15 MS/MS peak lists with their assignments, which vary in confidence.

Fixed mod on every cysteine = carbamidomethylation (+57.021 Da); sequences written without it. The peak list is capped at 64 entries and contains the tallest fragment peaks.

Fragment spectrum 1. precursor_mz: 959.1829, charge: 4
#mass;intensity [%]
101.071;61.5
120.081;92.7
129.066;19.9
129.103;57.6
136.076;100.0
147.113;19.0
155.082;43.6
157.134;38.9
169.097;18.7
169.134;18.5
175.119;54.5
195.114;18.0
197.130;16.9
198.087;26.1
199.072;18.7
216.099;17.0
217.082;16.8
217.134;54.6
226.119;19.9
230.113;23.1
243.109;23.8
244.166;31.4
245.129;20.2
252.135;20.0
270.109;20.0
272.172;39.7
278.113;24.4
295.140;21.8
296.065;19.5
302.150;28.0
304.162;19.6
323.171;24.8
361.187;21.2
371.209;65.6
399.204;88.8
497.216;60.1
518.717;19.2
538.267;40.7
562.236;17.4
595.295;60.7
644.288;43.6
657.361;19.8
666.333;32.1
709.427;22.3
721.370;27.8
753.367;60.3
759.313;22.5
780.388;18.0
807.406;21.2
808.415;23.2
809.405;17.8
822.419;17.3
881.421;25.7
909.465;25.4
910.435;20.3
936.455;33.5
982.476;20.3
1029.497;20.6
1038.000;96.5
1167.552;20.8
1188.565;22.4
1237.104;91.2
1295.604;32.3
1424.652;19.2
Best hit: GAS[+79.9663]PMAFDYNQVPPGFPPQSQIEGAQGTQSAGPHER
Confidence: high, 98%
Mass error: +2.2 ppm
Share of listed intensity explained: 69%
Species: Neurospora crassa
Precursor neutral mass: 3832.702 Da
Peak identities: 101.071 = a2, 120.081 = Imm-F, 129.066 = b2, 136.076 = Imm-Y, 155.082 = internal PG, 169.134 = internal VP-CO, 175.119 = y1, 195.114 = internal PP, 197.130 = internal VP, 198.087 = b3-H3PO4, 216.099 = internal QS, 217.134 = internal FP-CO, 226.119 = internal PQ, 230.113 = internal TQ, 243.109 = internal NQ, 245.129 = internal FP, 252.135 = internal PPG, 278.113 = internal YN, 295.140 = b4-H3PO4, 296.065 = b3, 302.150 = internal PGF, 304.162 = y2, 323.171 = internal PPQ, 399.204 = internal PPGF, 497.216 = b6-H3PO4, 562.236 = internal PMAFD, 595.295 = y5, 644.288 = b7-H3PO4, 666.333 = y6, 753.367 = y7, 759.313 = b8-H3PO4, 881.421 = y8, 982.476 = y9, 1038.000 = y20++, 1167.552 = y11, 1188.565 = y23++, 1237.104 = y24++, 1295.604 = y13, 1424.652 = y14

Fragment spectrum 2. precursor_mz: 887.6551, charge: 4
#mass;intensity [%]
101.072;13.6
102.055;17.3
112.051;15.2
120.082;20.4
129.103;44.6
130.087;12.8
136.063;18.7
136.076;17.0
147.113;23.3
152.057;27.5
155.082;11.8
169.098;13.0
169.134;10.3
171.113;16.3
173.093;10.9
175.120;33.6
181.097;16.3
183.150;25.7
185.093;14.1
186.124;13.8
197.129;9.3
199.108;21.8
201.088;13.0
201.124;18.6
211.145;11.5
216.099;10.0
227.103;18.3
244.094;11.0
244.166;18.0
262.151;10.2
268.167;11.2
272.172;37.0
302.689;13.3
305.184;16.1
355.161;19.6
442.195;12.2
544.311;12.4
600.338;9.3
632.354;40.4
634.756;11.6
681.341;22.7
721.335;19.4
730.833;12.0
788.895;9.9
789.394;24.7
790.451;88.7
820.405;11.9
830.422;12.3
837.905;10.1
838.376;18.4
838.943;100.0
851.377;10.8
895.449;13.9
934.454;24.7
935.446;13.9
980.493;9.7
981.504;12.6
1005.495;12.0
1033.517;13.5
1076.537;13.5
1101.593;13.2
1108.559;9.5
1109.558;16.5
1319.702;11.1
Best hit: AEDDKTEKQPT[+79.9663]PTPTPEQPTNEVNVEESASAK
Confidence: very low, 25%
Close rivals: AEDDKTEKQPTPT[+79.9663]PTPEQPTNEVNVEESASAK [very low, 15%]; AEDDKT[+79.9663]EKQPTPTPTPEQPTNEVNVEESASAK [very low, 10%]; AEDDKTEKQPTPTPT[+79.9663]PEQPTNEVNVEESASAK [very low, 10%]
The site of the modification is ambiguous.
Precursor neutral mass: 3546.591 Da
Peak identities, assuming the first: 101.072 = Imm-Q, 102.055 = Imm-E, 129.103 = y1-H2O, 130.087 = y1-NH3, 147.113 = y1, 173.093 = a2, 201.088 = b2, 201.124 = y2-NH3, 305.184 = y3, 721.335 = y7, 820.405 = y8, 851.377 = b15-H2O++, 934.454 = y9, 1033.517 = y10

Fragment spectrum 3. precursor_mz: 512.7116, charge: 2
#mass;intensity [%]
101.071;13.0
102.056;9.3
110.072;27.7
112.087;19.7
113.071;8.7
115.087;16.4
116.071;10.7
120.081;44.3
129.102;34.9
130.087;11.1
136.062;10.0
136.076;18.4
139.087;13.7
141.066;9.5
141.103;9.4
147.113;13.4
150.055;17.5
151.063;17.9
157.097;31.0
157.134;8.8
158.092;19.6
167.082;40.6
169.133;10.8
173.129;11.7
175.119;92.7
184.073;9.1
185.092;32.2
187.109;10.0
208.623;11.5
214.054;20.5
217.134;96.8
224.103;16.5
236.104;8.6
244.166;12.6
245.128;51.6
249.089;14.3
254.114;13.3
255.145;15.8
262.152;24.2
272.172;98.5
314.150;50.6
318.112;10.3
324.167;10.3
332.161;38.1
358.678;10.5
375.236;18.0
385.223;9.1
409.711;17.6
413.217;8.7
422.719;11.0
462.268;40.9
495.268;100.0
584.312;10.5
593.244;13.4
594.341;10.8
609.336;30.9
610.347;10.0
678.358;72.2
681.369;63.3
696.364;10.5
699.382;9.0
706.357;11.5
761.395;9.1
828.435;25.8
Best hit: TM[+15.9949]S[+79.9663]FSLSR
Confidence: fairly high, 95%
Mass error: -1.0 ppm
Share of listed intensity explained: 30%
Species: Neurospora crassa
Precursor neutral mass: 1023.409 Da
Peak identities: 112.087 = Imm-R-NH3, 120.081 = Imm-F, 158.092 = y1-NH3, 175.119 = y1, 185.092 = b2-CH4SO, 245.128 = y2-NH3, 249.089 = b2, 262.152 = y2, 318.112 = b3-H3PO4, 375.236 = y3, 462.268 = y4, 609.336 = y5, 678.358 = y6-H3PO4

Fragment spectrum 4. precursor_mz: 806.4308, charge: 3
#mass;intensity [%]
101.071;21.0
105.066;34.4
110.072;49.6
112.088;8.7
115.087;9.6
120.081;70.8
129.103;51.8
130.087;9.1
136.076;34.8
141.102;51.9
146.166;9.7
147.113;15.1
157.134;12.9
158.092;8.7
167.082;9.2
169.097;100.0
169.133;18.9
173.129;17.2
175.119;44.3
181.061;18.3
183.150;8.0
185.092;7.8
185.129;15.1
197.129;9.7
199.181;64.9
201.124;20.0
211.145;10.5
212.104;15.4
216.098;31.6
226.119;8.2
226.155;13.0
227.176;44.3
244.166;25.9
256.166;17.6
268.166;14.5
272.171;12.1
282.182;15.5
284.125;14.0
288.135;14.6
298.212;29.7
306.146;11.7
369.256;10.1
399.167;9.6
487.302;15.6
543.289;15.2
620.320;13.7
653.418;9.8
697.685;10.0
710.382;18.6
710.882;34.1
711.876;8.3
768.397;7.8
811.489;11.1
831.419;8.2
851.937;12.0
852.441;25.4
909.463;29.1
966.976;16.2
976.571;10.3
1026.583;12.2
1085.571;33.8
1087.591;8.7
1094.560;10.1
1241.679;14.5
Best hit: APVPALLS[+79.9663]PLHPSLLAGESDKPK
Confidence: fairly high, 85%
Mass error: -2.5 ppm
Share of listed intensity explained: 31%
Species: Neurospora crassa
Precursor neutral mass: 2416.271 Da
Peak identities: 110.072 = Imm-H, 129.103 = y1-H2O, 130.087 = y1-NH3, 141.102 = a2, 147.113 = y1, 169.097 = b2, 226.155 = y2-H2O, 244.166 = y2, 268.166 = b3, 282.182 = internal PAL, 298.212 = internal ALL, 831.419 = y8, 1026.583 = y20-H3PO4++, 1241.679 = y12

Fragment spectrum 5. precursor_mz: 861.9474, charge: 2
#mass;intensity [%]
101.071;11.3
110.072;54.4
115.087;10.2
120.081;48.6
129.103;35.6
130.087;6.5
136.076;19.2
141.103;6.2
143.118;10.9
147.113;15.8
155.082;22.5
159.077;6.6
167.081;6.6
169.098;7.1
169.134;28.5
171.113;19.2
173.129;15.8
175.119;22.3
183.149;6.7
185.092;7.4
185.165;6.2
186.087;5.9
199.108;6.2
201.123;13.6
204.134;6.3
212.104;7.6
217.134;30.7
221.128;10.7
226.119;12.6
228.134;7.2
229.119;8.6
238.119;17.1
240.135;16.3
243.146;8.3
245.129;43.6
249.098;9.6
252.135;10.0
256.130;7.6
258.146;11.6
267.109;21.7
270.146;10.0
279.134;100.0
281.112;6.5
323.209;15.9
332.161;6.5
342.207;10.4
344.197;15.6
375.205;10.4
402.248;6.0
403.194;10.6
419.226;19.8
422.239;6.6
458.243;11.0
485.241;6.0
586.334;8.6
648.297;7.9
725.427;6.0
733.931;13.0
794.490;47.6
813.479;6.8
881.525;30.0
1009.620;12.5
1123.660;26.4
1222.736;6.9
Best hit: ASPFVNKSPS[+79.9663]LLNLR
Confidence: medium, 70%
Close rivals: ASPFVNKS[+79.9663]PSLLNLR [very low, 25%]
The site of the modification is ambiguous.
Species: Neurospora crassa
Precursor neutral mass: 1721.880 Da
Peak identities, assuming the first: 120.081 = Imm-F, 159.077 = b2, 175.119 = y1, 228.134 = a3, 238.119 = b3-H2O, 256.130 = b3, 332.161 = internal SPF, 344.197 = internal PFV, 375.205 = a4, 402.248 = y3, 403.194 = b4, 458.243 = internal PFVN, 586.334 = internal PFVNK, 733.931 = y13-H3PO4++, 794.490 = y7-H3PO4, 881.525 = y8-H3PO4, 1009.620 = y9-H3PO4, 1123.660 = y10-H3PO4, 1222.736 = y11-H3PO4

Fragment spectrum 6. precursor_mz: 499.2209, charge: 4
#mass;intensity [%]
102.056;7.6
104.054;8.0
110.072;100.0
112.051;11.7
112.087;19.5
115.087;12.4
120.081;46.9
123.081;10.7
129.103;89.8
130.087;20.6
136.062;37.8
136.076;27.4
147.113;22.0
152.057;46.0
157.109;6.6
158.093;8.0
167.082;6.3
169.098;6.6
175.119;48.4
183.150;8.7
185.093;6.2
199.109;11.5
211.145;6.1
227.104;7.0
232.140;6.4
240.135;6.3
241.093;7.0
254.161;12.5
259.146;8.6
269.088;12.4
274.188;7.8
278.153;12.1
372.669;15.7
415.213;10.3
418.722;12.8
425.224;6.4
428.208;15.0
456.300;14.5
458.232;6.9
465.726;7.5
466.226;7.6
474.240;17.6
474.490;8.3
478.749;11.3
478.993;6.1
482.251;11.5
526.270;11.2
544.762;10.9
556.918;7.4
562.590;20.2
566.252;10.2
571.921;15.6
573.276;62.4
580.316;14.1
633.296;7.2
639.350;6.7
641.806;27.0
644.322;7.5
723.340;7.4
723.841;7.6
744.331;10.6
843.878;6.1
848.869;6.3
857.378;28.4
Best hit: LPS[+79.9663]GNYHGHDREQFTR
Confidence: fairly high, 85%
Close rivals: LPSGNY[+79.9663]HGHDREQFTR [very low, 5%]
The site of the modification is ambiguous.
Mass error: -2.4 ppm
Share of listed intensity explained: 40%
Species: Neurospora crassa
Precursor neutral mass: 1992.854 Da
Peak identities, assuming the first: 102.056 = Imm-E, 110.072 = Imm-H, 112.087 = Imm-R-NH3, 120.081 = Imm-F, 136.076 = Imm-Y, 157.109 = y1-H2O, 158.093 = y1-NH3, 175.119 = y1, 183.150 = a2, 211.145 = b2, 418.722 = y6++, 428.208 = y10+++, 544.762 = y8++, 573.276 = y9++, 633.296 = y10-NH3++, 641.806 = y10++, 723.340 = y11++, 723.841 = y11++ isotope

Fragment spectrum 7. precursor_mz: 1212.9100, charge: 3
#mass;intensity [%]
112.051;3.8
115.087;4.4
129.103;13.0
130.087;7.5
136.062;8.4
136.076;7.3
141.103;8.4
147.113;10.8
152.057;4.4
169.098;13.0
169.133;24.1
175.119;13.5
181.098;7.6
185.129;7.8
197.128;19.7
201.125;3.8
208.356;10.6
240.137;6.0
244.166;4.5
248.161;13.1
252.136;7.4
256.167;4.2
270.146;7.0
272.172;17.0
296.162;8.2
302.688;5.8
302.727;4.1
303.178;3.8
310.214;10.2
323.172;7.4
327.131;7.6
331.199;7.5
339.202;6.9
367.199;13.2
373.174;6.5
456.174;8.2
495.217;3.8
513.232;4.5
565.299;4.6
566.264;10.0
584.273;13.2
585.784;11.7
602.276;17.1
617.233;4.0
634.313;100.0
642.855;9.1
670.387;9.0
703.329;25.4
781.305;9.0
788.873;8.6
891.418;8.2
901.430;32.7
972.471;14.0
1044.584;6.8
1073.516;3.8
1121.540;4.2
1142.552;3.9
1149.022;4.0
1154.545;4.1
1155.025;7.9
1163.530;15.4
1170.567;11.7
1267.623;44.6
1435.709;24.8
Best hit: SLGDASAPATS[+79.9663]PTPDSGSPVIAAAPAPPTAPTPNDETK
Confidence: low, 40%
Close rivals: SLGDASAPATSPTPDSGS[+79.9663]PVIAAAPAPPTAPTPNDETK [very low, 20%]; SLGDASAPATSPT[+79.9663]PDSGSPVIAAAPAPPTAPTPNDETK [very low, 15%]; SLGDASAPAT[+79.9663]SPTPDSGSPVIAAAPAPPTAPTPNDETK [very low, 5%]
The site of the modification is ambiguous.
Species: Neurospora crassa
Precursor neutral mass: 3635.708 Da
Peak identities, assuming the first: 129.103 = y1-H2O, 130.087 = y1-NH3, 141.103 = internal AP-CO, 147.113 = y1, 169.098 = internal AP, 169.133 = internal PV-CO, 185.129 = internal IA, 197.128 = internal PV, 201.125 = b2, 240.137 = b3-H2O, 248.161 = y2, 252.136 = internal PAT-H2O, 256.167 = internal IAA, 270.146 = internal PAT, 296.162 = internal PTP, 310.214 = internal PVI, 327.131 = internal PND, 367.199 = internal APPT, 373.174 = b4, 456.174 = internal PNDE, 513.232 = b6-H2O, 565.299 = internal PPTAPT, 584.273 = b7-H2O, 585.784 = y11++, 602.276 = b7, 634.313 = y12++, 703.329 = y6, 901.430 = y8, 972.471 = y9, 1073.516 = y10, 1170.567 = y11, 1267.623 = y12, 1435.709 = y14

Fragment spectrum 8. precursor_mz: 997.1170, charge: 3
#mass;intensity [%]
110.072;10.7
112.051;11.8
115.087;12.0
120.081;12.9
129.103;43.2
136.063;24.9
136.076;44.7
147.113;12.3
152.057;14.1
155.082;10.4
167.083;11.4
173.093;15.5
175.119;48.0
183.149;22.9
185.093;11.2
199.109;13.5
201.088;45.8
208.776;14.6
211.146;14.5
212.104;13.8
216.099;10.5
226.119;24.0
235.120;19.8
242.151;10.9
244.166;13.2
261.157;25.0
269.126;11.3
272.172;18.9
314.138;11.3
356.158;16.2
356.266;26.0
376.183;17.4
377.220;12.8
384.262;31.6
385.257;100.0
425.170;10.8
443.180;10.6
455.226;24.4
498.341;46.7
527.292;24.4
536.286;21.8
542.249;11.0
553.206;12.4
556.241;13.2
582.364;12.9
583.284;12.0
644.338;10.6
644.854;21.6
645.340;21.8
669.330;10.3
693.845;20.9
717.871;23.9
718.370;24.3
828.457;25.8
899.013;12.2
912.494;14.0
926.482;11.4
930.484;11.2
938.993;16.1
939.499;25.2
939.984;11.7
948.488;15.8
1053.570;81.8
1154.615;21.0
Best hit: S[+79.9663]ATNVQSSLQASDESSYTPQSQDIPLR
Confidence: low, 55%
Close rivals: SAT[+79.9663]NVQSSLQASDESSYTPQSQDIPLR [very low, 35%]
The site of the modification is ambiguous.
Species: Neurospora crassa
Precursor neutral mass: 2988.329 Da
Peak identities, assuming the first: 136.076 = Imm-Y, 175.119 = y1, 356.158 = b4-H3PO4, 385.257 = y3, 455.226 = b5-H3PO4, 498.341 = y4, 527.292 = y9++, 553.206 = b5, 556.241 = internal PQSQD, 583.284 = b6-H3PO4, 828.457 = y7, 939.499 = y8-NH3, 1053.570 = y9, 1154.615 = y10

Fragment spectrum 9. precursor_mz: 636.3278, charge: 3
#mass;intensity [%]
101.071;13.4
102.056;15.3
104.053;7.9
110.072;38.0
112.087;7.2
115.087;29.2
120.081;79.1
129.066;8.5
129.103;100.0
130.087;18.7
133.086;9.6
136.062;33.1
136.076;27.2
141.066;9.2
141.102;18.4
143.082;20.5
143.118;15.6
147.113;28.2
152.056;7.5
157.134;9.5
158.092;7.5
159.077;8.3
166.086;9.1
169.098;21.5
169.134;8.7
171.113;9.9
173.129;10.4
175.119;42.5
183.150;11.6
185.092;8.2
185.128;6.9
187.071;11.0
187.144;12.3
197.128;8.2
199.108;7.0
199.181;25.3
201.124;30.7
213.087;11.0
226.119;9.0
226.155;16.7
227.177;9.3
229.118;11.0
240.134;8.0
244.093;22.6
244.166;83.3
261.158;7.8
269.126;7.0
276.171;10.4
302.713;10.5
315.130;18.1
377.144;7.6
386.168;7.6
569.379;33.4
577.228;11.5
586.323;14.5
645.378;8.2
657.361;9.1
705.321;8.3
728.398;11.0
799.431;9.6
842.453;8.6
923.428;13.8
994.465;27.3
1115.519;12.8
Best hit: ADGASTDYFLPLDRPLR
Confidence: fairly high, 90%
Mass error: +1.6 ppm
Share of listed intensity explained: 20%
Species: Neurospora crassa
Precursor neutral mass: 1905.962 Da
Peak identities: 112.087 = Imm-R-NH3, 120.081 = Imm-F, 136.076 = Imm-Y, 158.092 = y1-NH3, 159.077 = a2, 175.119 = y1, 187.071 = b2, 244.093 = b3, 315.130 = b4, 645.378 = y10++

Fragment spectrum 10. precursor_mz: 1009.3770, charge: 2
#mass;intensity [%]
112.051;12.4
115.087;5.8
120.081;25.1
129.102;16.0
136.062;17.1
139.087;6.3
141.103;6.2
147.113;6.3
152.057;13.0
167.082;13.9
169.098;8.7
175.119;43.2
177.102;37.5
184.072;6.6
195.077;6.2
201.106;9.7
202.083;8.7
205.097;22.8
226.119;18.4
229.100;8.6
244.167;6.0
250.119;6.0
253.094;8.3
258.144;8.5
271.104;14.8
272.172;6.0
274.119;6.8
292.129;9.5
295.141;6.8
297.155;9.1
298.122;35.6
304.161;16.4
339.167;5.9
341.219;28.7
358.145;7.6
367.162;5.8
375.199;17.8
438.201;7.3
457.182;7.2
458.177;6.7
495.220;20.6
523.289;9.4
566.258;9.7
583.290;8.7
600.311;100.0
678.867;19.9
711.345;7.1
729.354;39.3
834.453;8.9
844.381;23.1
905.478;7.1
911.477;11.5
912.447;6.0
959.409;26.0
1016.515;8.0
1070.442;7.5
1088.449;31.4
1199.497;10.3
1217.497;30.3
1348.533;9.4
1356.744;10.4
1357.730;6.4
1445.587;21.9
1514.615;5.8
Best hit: GFSNS[+79.9663]PMEEDDEPQAER
Confidence: high, 98%
Mass error: -0.7 ppm
Share of listed intensity explained: 59%
Species: Neurospora crassa
Precursor neutral mass: 2016.739 Da
Peak identities: 120.081 = Imm-F, 175.119 = y1, 177.102 = a2, 184.072 = internal SN-H2O, 201.106 = internal PM-CO, 202.083 = internal SN, 205.097 = b2, 226.119 = internal PQ, 229.100 = internal PM, 274.119 = b3-H2O, 292.129 = b3, 297.155 = internal PQA, 304.161 = y2, 358.145 = internal PME, 375.199 = y3, 583.290 = y5-NH3, 600.311 = y5, 711.345 = y6-H2O, 729.354 = y6, 844.381 = y7, 959.409 = y8, 1070.442 = y9-H2O, 1088.449 = y9, 1217.497 = y10, 1348.533 = y11, 1445.587 = y12, 1514.615 = y13-H3PO4

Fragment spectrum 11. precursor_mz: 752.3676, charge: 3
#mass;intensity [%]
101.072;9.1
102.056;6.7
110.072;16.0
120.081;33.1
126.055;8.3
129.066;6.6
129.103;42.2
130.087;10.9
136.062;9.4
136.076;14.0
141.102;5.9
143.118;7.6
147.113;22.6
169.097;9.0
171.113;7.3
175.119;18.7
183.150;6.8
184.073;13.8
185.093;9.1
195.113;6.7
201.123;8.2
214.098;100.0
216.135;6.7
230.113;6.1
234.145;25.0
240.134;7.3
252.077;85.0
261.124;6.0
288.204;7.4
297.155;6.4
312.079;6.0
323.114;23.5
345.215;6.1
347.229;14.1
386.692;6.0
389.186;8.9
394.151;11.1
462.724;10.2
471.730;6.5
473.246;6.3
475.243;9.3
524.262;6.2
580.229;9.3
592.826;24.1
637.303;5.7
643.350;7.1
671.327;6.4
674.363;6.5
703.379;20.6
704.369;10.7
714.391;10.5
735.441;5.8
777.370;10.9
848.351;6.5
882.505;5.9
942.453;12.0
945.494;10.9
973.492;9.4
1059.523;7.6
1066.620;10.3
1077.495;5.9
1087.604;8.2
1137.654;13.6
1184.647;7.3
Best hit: DREHVAS[+79.9663]PVPPYLAGNVTPR
Confidence: fairly high, 90%
Mass error: -3.8 ppm
Share of listed intensity explained: 17%
Species: Neurospora crassa
Precursor neutral mass: 2254.081 Da
Peak identities: 102.056 = Imm-E, 110.072 = Imm-H, 136.076 = Imm-Y, 175.119 = y1, 389.186 = b7-H3PO4++, 592.826 = y11++, 637.303 = b5, 643.350 = y6, 714.391 = y7, 777.370 = b7-H3PO4, 973.492 = b9-H3PO4, 1087.604 = y10, 1184.647 = y11

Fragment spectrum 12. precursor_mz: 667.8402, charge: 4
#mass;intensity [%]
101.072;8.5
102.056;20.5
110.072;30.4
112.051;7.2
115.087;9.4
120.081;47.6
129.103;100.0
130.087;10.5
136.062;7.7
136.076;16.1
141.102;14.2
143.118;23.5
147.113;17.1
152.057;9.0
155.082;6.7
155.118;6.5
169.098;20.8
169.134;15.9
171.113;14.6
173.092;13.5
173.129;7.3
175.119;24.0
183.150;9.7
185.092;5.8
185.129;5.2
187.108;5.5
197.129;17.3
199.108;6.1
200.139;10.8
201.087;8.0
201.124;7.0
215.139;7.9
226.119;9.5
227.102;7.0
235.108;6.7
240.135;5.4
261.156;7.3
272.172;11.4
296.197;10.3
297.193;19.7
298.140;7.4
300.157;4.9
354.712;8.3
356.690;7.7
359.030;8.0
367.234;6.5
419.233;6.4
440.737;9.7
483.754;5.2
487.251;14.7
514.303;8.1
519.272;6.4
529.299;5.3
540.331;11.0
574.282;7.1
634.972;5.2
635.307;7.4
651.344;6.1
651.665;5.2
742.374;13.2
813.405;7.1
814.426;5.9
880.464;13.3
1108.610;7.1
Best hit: RKTAT[+79.9663]PAEEAEPAKPVVAPASPENK
Confidence: fairly high, 85%
Close rivals: RKT[+79.9663]ATPAEEAEPAKPVVAPASPENK [very low, 15%]
The site of the modification is ambiguous.
Mass error: +1.8 ppm
Share of listed intensity explained: 31%
Species: Neurospora crassa
Precursor neutral mass: 2667.332 Da
Peak identities, assuming the first: 102.056 = Imm-E, 129.103 = y1-H2O, 130.087 = y1-NH3, 147.113 = y1, 261.156 = y2, 354.712 = b7-H3PO4++, 419.233 = b8-H3PO4++, 483.754 = b9-H3PO4++, 487.251 = y4, 519.272 = b10-H3PO4++, 540.331 = b5-H3PO4, 574.282 = y5, 742.374 = y7, 813.405 = y8, 1108.610 = y11

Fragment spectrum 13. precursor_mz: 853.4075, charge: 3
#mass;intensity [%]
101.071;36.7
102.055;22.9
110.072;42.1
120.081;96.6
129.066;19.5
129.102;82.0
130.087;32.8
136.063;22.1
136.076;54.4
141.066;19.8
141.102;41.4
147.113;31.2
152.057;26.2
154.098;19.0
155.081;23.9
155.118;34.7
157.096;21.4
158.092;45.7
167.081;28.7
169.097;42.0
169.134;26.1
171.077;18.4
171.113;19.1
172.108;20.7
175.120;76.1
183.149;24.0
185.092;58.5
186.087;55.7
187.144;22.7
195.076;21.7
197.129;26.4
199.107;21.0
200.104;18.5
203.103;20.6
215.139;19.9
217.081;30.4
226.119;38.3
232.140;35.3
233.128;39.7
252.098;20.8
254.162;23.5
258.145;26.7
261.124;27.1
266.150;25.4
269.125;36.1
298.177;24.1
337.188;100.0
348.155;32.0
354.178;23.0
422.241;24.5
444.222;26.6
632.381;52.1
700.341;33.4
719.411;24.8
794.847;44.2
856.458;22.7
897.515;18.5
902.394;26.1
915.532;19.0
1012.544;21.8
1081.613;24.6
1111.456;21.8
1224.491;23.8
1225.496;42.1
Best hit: NASSEITLSEPYSPS[+79.9663]PVSPLFQK
Confidence: low, 55%
Close rivals: NASSEITLSEPYS[+79.9663]PSPVSPLFQK [very low, 20%]
The site of the modification is ambiguous.
Precursor neutral mass: 2557.201 Da
Peak identities, assuming the first: 101.071 = Imm-Q, 102.055 = Imm-E, 120.081 = Imm-F, 129.102 = y1-H2O, 130.087 = y1-NH3, 136.076 = Imm-Y, 147.113 = y1, 158.092 = a2, 186.087 = b2, 258.145 = y2-NH3, 298.177 = internal SPL, 348.155 = internal PYS, 422.241 = y3, 632.381 = y5, 719.411 = y6, 897.515 = y8-H2O, 915.532 = y8, 1081.613 = y10-H3PO4

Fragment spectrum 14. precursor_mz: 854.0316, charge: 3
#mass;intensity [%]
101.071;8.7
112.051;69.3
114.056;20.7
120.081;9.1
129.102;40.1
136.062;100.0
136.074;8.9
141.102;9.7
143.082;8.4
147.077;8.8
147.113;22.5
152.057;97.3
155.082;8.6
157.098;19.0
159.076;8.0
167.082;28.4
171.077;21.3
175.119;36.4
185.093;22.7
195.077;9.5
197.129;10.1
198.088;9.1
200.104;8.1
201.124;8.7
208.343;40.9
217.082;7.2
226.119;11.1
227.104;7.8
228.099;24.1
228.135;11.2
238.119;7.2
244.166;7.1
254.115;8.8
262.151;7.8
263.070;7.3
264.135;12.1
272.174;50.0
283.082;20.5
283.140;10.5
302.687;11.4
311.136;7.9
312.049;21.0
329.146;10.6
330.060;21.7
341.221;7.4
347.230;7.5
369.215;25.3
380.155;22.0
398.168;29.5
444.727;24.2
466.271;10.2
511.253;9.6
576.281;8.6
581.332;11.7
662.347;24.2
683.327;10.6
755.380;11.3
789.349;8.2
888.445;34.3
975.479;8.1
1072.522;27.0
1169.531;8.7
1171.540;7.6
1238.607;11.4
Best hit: [+42.0106]-ANTSLDM[+15.9949]ASSTSPS[+79.9663]PSPESTTTPR
Confidence: low, 50%
Close rivals: [+42.0106]-ANTSLDM[+15.9949]ASSTS[+79.9663]PSPSPESTTTPR [very low, 20%]; [+42.0106]-ANTS[+79.9663]LDM[+15.9949]ASSTSPSPSPESTTTPR [very low, 5%]
The site of the modification is ambiguous.
Precursor neutral mass: 2559.073 Da
Peak identities, assuming the first: 114.056 = b1, 175.119 = y1, 200.104 = a2, 228.099 = b2, 272.174 = y2, 311.136 = b3-H2O, 329.146 = b3, 398.168 = b4-H2O, 444.727 = y8++, 511.253 = b5-H2O, 662.347 = y6, 888.445 = y8, 975.479 = y9, 1072.522 = y10, 1238.607 = y12-H3PO4

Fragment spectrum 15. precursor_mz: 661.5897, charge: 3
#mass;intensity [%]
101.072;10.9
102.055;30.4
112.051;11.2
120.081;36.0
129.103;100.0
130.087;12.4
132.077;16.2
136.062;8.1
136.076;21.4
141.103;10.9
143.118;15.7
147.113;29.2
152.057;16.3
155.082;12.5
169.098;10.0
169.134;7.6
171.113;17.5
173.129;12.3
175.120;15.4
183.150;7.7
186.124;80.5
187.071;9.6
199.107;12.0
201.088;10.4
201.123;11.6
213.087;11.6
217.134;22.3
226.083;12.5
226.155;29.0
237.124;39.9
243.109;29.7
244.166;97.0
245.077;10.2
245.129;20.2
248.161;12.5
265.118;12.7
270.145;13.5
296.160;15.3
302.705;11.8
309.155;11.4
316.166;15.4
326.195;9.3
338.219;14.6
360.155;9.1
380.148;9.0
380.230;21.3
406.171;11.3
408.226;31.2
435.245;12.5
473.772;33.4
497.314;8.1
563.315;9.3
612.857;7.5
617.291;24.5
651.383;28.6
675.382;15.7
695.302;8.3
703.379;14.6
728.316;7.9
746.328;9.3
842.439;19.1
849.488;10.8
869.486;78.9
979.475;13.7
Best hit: TYDPFAEADEEDS[+79.9663]GQTK
Confidence: fairly high, 90%
Mass error: +0.3 ppm
Share of listed intensity explained: 27%
Species: Neurospora crassa
Precursor neutral mass: 1981.747 Da
Peak identities: 101.072 = Imm-Q, 102.055 = Imm-E, 120.081 = Imm-F, 129.103 = y1-H2O, 130.087 = y1-NH3, 136.076 = Imm-Y, 147.113 = y1, 237.124 = a2, 248.161 = y2, 265.118 = b2, 380.148 = b3, 617.291 = y6-H3PO4, 695.302 = b6, 746.328 = y7-H3PO4

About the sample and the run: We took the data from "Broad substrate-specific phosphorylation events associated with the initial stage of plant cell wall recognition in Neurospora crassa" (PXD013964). The sample analysed here came from Neurospora crassa. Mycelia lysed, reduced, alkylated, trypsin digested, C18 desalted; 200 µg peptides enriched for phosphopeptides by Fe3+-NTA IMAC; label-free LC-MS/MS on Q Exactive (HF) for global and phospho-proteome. Enzyme used for proteolysis: trypsin.